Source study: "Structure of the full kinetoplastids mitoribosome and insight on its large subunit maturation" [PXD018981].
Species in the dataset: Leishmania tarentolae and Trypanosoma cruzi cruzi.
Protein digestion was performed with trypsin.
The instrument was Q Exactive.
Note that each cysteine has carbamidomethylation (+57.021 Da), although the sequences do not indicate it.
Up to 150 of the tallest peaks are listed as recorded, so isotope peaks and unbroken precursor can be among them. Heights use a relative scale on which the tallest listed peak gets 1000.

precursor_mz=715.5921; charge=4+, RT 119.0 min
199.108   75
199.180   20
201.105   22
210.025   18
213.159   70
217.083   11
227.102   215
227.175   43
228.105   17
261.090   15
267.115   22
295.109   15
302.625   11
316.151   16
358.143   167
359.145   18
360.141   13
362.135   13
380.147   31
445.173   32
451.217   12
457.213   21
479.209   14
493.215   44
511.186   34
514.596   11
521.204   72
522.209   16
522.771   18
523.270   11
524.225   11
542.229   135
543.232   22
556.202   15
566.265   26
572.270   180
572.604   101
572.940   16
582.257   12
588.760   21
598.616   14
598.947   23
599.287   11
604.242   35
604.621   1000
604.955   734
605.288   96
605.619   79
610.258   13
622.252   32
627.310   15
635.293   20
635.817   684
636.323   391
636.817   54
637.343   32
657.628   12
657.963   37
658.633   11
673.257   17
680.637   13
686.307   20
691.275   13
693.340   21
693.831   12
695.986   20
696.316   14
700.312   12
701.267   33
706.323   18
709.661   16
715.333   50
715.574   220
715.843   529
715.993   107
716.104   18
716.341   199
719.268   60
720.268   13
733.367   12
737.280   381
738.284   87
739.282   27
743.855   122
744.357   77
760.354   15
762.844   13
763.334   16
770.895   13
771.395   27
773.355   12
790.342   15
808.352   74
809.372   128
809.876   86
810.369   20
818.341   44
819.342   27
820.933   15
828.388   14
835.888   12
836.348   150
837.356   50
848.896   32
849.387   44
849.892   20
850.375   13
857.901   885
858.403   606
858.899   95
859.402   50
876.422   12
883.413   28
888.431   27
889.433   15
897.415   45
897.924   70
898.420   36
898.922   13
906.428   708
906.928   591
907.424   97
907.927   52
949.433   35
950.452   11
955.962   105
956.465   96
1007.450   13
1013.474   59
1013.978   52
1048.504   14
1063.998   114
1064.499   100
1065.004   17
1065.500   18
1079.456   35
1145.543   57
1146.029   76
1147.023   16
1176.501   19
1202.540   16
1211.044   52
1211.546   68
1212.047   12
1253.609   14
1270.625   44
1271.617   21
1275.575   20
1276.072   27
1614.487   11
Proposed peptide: VIPEMYTDVPPMTDPERHDFSNIR
Assignment confidence: 0.99
Formula: C125H191N33O40S2
Monoisotopic mass: 2858.3368 Da
Cleavages seen: 13 of 23
Measured neutral mass: 2858.339 Da
Assigned peaks:
ion	m/z
internal-PE-28	199.108
b(2)	213.159
internal-TD	217.083
internal-PE	227.102
internal-PE iso1	228.105
internal-EM	261.090
internal-MY-28	267.115
internal-MY	295.109
internal-TDV	316.151
internal-PEM	358.143
internal-PEM iso1	359.145
internal-YTD-18	362.135
internal-YTD	380.147
internal-PMTD	445.173
internal-MYTD	511.186
internal-PEMY	521.204
internal-PEMY iso1	522.209
y(8)(2+)	522.771
y(8)(2+) iso1	523.270
internal-PPMTD	542.229
internal-PPMTD iso1	543.232
y(14)(3+)	572.270
y(14)(3+) iso1	572.604
y(14)(3+) iso2	572.940
y(15)(3+)	604.621
y(15)(3+) iso1	604.955
y(15)(3+) iso2	605.288
y(15)(3+) iso3	605.619
internal-PEMYT	622.252
y(10)-17(2+)	627.310
internal-PERHD	635.293
y(10)(2+)	635.817
y(10)(2+) iso1	636.323
internal-PEMYTD	737.280
internal-PEMYTD iso1	738.284
internal-PEMYTD iso2	739.282
y(12)(2+)	743.855
y(12)(2+) iso1	744.357
y(13)(2+)	809.372
y(13)(2+) iso1	809.876
y(14)-18(2+)	848.896
y(14)-17(2+)	849.387
y(14)-17(2+) iso1	849.892
y(14)(2+)	857.901
y(14)(2+) iso1	858.403
y(14)(2+) iso2	858.899
y(14)(2+) iso3	859.402
y(7)	888.431
y(7) iso1	889.433
y(15)-18(2+)	897.415
y(15)-18(2+) iso1	897.924
y(15)-18(2+) iso2	898.420
y(15)-18(2+) iso3	898.922
y(15)(2+)	906.428
y(15)(2+) iso1	906.928
y(15)(2+) iso2	907.424
y(15)(2+) iso3	907.927
b(8)	949.433
y(16)(2+)	955.962
y(16)(2+) iso1	956.465
y(17)(2+)	1013.474
y(17)(2+) iso1	1013.978
b(9)	1048.504
y(18)(2+)	1063.998
y(18)(2+) iso1	1064.499
y(18)(2+) iso2	1065.004
y(18)(2+) iso3	1065.500
y(20)-17(2+)	1202.540
y(20)(2+)	1211.044
y(20)(2+) iso1	1211.546
y(20)(2+) iso2	1212.047
y(10)-17	1253.609
y(10)	1270.625
y(21)(2+)	1275.575
y(21)(2+) iso1	1276.072